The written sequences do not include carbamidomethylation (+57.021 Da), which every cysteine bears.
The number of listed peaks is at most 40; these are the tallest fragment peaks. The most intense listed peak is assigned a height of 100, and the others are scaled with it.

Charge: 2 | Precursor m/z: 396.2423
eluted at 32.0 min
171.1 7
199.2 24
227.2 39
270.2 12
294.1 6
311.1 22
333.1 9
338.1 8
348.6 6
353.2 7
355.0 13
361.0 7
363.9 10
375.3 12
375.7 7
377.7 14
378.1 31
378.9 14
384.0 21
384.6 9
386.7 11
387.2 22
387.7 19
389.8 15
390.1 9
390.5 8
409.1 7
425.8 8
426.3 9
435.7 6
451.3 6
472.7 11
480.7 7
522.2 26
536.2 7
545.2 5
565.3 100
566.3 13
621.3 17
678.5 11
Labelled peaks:
- y3, 409.1
- y5, 565.3
- y6, 678.5
- b2, 227.2
- a2, 199.2
- precursor-H2O++, 387.2
- y5 13C, 566.3
Peptide matches:
  LLGVFSR, outside chance
  LLVGSFR, outside chance

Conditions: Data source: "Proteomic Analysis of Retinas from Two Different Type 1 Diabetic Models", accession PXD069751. The sample is from Mus musculus. Recorded for this sample: material: retina. Digestion of the proteins employed trypsin. Data were collected with CID fragmentation on Orbitrap Eclipse. Fragment masses are of low resolution, good to about 0.5 m/z.